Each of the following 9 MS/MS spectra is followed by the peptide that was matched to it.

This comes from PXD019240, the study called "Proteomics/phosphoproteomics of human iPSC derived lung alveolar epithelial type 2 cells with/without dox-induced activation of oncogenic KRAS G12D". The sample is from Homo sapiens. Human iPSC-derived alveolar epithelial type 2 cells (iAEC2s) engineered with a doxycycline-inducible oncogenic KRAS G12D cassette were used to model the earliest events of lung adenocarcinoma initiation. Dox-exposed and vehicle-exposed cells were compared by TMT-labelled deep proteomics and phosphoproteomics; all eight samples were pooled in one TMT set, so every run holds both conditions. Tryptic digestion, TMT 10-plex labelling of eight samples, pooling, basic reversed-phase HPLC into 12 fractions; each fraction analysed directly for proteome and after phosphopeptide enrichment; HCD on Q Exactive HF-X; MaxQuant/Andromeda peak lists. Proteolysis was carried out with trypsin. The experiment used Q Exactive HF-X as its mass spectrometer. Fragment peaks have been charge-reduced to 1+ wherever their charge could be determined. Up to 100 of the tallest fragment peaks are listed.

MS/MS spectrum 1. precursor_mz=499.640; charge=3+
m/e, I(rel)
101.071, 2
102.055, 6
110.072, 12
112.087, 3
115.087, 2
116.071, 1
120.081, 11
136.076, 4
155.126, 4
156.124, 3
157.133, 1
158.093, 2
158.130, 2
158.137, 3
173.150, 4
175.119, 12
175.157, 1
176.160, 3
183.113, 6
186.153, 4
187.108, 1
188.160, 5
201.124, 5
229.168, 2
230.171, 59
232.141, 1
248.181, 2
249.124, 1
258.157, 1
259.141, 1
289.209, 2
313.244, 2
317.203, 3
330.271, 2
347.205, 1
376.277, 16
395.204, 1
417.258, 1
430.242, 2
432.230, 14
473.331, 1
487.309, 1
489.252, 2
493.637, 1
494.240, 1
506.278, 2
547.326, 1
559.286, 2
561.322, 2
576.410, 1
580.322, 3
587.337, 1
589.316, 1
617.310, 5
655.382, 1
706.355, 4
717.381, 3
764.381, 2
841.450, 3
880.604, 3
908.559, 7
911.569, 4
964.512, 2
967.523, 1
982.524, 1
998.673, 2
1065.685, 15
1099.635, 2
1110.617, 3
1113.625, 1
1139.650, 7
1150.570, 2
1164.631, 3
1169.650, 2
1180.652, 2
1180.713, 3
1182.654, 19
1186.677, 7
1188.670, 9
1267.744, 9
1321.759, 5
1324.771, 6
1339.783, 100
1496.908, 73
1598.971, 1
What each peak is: 376.277 (y1); 880.604 (y3); 1065.685 (y5); 1180.713 (y6); 317.203 (b1); 432.230 (b2); 489.252 (b3); 617.310 (b4); 764.381 (b5); 561.322 (b6^2); 289.209 (a1); 589.316 (a4); 493.637 (precursor-18^3); 1496.908 (precursor); 101.071 (imm Q); 120.081 (imm F); 230.171 (intact tag)
Call: [TMT6plex]-SDGQFK[TMT6plex]K[TMT6plex], probability 90%
Bond coverage: 6 of 6 | Residues whose order the peaks leave open: none

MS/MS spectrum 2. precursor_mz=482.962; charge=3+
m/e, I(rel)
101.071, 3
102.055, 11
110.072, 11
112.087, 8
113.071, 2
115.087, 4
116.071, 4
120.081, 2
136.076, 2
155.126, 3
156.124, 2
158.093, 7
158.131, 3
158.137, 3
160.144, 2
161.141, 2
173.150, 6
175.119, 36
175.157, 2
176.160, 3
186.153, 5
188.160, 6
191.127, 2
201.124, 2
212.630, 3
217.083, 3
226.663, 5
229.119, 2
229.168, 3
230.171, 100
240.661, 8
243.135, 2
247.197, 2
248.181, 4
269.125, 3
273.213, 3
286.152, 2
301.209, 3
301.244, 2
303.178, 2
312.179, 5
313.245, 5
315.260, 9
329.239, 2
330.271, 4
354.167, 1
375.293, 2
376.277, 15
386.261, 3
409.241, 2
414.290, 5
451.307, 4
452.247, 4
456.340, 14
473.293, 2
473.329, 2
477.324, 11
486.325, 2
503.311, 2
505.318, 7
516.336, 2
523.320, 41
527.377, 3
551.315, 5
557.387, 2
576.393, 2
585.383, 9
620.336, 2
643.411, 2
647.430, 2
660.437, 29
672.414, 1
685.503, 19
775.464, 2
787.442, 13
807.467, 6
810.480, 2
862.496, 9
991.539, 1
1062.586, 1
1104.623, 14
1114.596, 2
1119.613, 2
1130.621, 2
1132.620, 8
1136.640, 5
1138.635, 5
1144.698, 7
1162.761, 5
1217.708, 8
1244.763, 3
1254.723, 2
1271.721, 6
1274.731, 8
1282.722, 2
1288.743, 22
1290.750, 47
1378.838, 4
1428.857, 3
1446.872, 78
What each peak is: 175.119 (y1); 303.178 (y2); 660.437 (y3); 775.464 (y4); 862.496 (y5); 991.539 (y6); 1104.623 (y7); 456.340 (b2); 585.383 (b3); 672.414 (b4); 787.442 (b5); 1144.698 (b6); 158.093 (y1-17); 286.152 (y2-17); 643.411 (y3-17); 315.260 (a1); 557.387 (a3); 1446.872 (precursor); 101.071 (imm Q); 102.055 (imm E); 112.087 (imm R-17); 230.171 (intact tag)
Call: [TMT6plex]-LLESDK[TMT6plex]QR, probability 99%
Bond coverage: 7 of 7 | Residues whose order the peaks leave open: none

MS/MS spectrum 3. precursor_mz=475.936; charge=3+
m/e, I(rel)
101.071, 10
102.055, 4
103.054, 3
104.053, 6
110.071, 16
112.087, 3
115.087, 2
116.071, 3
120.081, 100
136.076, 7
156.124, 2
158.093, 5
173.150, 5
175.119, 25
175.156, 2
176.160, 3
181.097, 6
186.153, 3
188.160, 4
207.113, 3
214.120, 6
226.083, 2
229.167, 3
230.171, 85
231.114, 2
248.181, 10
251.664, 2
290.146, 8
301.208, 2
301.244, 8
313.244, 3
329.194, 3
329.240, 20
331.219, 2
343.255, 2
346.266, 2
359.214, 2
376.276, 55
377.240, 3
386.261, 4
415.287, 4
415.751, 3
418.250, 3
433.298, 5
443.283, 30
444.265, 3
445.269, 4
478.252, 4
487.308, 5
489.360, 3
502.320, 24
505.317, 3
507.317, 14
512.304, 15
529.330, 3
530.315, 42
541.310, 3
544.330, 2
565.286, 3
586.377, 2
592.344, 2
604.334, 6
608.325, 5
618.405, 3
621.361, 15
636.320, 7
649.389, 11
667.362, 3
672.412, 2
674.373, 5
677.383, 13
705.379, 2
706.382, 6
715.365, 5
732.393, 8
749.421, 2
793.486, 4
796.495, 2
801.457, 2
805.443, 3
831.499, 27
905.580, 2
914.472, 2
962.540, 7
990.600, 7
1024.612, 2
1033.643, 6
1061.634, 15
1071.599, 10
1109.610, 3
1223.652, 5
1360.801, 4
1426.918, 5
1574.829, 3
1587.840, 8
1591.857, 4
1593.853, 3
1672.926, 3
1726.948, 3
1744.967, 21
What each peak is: 376.276 (y1); 507.317 (y2); 621.361 (y3); 749.421 (y4); 329.240 (b1); 443.283 (b2); 530.315 (b3); 677.383 (b4); 805.443 (b5); 604.334 (y3-17); 732.393 (y4-17); 512.304 (b3-18); 301.244 (a1); 415.287 (a2); 502.320 (a3); 649.389 (a4); 101.071 (imm Q); 104.053 (imm M); 120.081 (imm F); 230.171 (intact tag)
Call: [TMT6plex]-VNSFQNMK[TMT6plex], probability 99%
Bond coverage: 7 of 7 | Residues whose order the peaks leave open: none

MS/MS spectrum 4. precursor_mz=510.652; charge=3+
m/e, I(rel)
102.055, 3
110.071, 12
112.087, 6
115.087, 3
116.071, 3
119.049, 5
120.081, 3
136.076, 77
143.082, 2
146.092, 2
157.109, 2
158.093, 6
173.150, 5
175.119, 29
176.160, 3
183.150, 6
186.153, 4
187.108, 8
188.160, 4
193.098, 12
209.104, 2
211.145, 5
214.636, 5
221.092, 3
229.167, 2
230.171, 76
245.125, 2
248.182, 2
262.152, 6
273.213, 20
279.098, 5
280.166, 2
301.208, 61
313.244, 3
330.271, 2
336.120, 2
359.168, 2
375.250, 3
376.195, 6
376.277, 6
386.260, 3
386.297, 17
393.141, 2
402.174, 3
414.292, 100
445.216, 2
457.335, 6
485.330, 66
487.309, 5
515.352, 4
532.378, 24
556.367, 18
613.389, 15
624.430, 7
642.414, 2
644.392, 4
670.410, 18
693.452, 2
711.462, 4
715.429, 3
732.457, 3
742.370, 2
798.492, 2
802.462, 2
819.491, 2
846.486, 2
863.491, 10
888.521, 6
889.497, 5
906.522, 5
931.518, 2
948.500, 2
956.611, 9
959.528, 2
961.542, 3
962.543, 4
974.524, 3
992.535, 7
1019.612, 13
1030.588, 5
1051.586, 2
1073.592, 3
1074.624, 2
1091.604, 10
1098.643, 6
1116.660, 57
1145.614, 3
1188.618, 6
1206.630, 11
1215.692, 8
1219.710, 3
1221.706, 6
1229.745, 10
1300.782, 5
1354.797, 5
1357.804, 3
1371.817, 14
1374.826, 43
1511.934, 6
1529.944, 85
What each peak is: 175.119 (y1); 532.378 (y2); 732.457 (y4); 819.491 (y5); 906.522 (y6); 1019.612 (y7); 1116.660 (y8); 1229.745 (y9); 301.208 (b1); 414.292 (b2); 624.430 (b4); 711.462 (b5); 798.492 (b6); 157.109 (y1-18); 158.093 (y1-17); 515.352 (y2-17); 644.392 (y3-17); 715.429 (y4-17); 802.462 (y5-17); 889.497 (y6-17); 1098.643 (y8-18); 693.452 (b5-18); 273.213 (a1); 386.297 (a2); 1529.944 (precursor); 102.055 (imm E); 112.087 (imm R-17); 230.171 (intact tag)
Call: [TMT6plex]-ALPLSSAEK[TMT6plex]R, probability 99%
Bond coverage: 8 of 9 | Residues whose order the peaks leave open: A7-E8

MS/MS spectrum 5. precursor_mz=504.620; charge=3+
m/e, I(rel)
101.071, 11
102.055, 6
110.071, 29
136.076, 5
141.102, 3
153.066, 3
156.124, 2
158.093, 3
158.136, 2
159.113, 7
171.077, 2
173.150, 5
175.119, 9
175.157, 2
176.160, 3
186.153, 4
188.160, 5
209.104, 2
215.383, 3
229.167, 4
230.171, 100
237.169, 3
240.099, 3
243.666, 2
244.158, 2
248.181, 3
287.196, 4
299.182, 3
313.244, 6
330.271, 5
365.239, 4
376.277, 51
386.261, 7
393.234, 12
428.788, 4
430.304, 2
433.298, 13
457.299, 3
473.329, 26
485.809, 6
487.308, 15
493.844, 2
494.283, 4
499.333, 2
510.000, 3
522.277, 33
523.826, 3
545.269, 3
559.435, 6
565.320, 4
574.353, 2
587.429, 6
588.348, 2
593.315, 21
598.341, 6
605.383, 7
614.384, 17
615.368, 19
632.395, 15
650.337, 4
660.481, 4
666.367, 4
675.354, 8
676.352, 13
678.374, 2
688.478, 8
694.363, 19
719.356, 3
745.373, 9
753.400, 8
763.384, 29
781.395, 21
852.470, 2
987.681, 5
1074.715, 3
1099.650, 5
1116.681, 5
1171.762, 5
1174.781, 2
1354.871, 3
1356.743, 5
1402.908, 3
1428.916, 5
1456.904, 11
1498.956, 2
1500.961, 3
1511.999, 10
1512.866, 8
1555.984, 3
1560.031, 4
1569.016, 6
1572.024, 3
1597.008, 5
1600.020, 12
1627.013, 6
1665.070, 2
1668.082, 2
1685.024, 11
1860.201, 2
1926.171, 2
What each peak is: 376.277 (y1); 632.395 (y3); 393.234 (b1); 522.277 (b2); 593.315 (b3); 694.363 (b4); 781.395 (b5); 487.308 (y2-17); 244.158 (y2-17^2); 614.384 (y3-18); 615.368 (y3-17); 676.352 (b4-18); 763.384 (b5-18); 365.239 (a1); 494.283 (a2); 565.320 (a3); 666.367 (a4); 753.400 (a5); 101.071 (imm Q); 102.055 (imm E); 136.076 (imm Y); 230.171 (intact tag)
Call: [TMT6plex]-YEATSVQQK[TMT6plex], probability 99%
Bond coverage: 7 of 8 | Residues whose order the peaks leave open: none

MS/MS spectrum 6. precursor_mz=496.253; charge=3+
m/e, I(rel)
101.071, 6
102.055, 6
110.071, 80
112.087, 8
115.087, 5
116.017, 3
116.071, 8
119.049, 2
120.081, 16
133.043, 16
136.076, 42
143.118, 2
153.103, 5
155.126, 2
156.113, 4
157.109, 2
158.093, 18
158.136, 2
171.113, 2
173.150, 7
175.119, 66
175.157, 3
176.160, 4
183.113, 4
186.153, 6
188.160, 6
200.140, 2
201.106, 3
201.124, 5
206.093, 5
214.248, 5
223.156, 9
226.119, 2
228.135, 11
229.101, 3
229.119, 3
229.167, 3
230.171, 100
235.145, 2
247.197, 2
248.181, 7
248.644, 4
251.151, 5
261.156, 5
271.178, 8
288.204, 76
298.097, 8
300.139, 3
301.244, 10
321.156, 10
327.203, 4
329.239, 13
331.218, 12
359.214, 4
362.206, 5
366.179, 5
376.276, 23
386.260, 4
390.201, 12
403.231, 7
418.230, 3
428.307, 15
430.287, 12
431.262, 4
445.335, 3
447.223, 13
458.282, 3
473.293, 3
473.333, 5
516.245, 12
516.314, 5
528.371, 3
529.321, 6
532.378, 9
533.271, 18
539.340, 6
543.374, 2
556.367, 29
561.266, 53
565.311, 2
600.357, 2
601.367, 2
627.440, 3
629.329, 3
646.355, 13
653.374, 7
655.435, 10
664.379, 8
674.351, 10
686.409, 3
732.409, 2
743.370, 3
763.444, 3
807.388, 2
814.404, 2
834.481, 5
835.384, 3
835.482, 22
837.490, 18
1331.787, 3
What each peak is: 175.119 (y1); 288.204 (y2); 403.231 (y3); 516.314 (y4); 653.374 (y5); 390.201 (b1); 447.223 (b2); 561.266 (b3); 674.351 (b4); 157.109 (y1-18); 158.093 (y1-17); 271.178 (y2-17); 362.206 (a1); 533.271 (a3); 646.355 (a4); 366.179 (internal-HID); 110.071 (imm H); 112.087 (imm R-17); 133.043 (imm C(cam)); 230.171 (intact tag)
Call: [TMT6plex]-C[Carbamidomethyl]GNIC[Carbamidomethyl]HIDLR, probability 99%
Bond coverage: 9 of 9 | Residues whose order the peaks leave open: none

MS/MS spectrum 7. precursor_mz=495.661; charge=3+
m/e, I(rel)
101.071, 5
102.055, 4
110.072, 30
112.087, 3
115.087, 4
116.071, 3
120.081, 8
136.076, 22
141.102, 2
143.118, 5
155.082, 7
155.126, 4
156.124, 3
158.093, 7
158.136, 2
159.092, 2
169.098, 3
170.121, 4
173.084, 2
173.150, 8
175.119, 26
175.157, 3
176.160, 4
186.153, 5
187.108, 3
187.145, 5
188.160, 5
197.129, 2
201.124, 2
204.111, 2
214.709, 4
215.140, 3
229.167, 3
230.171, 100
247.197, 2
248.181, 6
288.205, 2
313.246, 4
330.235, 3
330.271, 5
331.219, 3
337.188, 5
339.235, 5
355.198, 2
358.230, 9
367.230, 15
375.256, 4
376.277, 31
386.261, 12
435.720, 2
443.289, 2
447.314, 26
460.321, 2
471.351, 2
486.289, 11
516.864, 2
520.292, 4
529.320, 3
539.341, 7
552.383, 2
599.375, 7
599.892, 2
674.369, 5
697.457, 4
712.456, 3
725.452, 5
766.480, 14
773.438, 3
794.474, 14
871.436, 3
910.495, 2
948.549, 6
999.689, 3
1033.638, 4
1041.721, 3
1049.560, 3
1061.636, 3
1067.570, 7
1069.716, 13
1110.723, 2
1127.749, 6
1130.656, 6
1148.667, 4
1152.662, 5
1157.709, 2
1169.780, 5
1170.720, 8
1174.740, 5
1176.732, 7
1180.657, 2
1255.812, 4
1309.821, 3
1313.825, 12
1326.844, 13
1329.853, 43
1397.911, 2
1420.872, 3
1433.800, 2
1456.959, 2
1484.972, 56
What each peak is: 175.119 (y1); 288.205 (y2); 999.689 (y6); 1127.749 (y7); 358.230 (b1); 486.289 (b2); 599.375 (b3); 712.456 (b4); 1069.716 (b5); 158.093 (y1-17); 1110.723 (y7-17); 330.235 (a1); 1041.721 (a5); 1484.972 (precursor); 101.071 (imm Q); 112.087 (imm R-17); 230.171 (intact tag)
Call: [TMT6plex]-QQLIK[TMT6plex]QLR, probability 90%
Bond coverage: 7 of 7 | Residues whose order the peaks leave open: none

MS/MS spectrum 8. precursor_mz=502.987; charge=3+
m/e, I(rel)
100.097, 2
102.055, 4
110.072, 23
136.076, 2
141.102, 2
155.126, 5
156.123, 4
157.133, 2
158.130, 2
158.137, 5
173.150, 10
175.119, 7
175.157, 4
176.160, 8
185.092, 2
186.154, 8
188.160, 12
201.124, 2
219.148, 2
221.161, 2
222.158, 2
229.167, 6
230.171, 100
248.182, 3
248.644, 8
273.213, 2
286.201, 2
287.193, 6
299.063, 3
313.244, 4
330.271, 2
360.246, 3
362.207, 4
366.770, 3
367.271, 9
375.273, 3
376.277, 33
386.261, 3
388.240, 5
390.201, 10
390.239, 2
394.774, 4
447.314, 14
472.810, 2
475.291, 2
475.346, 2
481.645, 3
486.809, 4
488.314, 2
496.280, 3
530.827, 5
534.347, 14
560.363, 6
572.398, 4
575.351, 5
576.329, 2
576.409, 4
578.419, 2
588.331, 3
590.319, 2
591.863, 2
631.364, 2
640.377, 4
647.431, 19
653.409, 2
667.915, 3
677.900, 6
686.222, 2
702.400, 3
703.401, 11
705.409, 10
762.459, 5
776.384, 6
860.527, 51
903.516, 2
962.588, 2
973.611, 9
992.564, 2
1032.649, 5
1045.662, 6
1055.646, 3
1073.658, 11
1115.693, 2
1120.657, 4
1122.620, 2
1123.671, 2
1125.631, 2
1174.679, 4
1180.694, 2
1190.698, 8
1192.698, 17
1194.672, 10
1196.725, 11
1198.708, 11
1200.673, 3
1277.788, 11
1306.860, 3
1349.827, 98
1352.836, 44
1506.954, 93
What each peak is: 376.277 (y1); 447.314 (y2); 534.347 (y3); 647.431 (y4); 762.459 (y5); 560.363 (y6^2); 287.193 (b1); 388.240 (b2); 860.527 (b4); 973.611 (b5); 530.827 (b6^2); 360.246 (a2); 1506.954 (precursor); 230.171 (intact tag)
Call: [TMT6plex]-GTK[TMT6plex]DLSAK[TMT6plex], probability 99%
Bond coverage: 7 of 7 | Residues whose order the peaks leave open: none

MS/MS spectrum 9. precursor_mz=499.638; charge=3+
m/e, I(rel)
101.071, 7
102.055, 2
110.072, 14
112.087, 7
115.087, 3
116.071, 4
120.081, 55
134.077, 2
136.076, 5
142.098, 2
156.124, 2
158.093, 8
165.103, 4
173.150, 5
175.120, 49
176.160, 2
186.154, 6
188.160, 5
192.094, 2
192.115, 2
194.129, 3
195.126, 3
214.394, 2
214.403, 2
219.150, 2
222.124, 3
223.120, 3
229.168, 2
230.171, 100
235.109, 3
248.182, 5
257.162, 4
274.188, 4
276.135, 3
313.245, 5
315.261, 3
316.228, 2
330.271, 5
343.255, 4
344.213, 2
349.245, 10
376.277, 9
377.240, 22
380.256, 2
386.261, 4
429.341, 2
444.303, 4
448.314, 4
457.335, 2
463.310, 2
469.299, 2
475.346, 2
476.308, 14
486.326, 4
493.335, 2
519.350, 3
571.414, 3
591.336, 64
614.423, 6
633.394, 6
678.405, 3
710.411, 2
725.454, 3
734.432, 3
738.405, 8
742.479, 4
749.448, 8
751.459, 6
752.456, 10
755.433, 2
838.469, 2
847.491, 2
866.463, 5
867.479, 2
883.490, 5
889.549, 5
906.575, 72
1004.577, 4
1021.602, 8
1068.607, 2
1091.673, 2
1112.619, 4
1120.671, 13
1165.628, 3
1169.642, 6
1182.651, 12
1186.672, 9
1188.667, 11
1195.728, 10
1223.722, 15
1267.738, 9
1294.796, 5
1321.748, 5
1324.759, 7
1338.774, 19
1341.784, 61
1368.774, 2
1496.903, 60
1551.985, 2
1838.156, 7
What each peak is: 175.120 (y1); 274.188 (y2); 316.228 (y3^2); 380.256 (y4^2); 906.575 (y5); 1021.602 (y6); 1120.671 (y7); 377.240 (b1); 476.308 (b2); 591.336 (b3); 738.405 (b4); 866.463 (b5); 1223.722 (b6); 158.093 (y1-17); 257.162 (y2-17); 614.423 (y3-17); 742.479 (y4-17); 889.549 (y5-17); 1004.577 (y6-17); 349.245 (a1); 448.314 (a2); 710.411 (a4); 838.469 (a5); 1195.728 (a6); 1496.903 (precursor); 276.135 (internal-FQ); 429.341 (internal-K[TMT6plex]V-28); 457.335 (internal-K[TMT6plex]V); 486.326 (internal-QK[TMT6plex]); 633.394 (internal-FQK[TMT6plex]); 101.071 (imm Q); 112.087 (imm R-17); 120.081 (imm F); 230.171 (intact tag)
Call: [TMT6plex]-FVDFQK[TMT6plex]VR, probability 99%
Bond coverage: 7 of 7 | Residues whose order the peaks leave open: none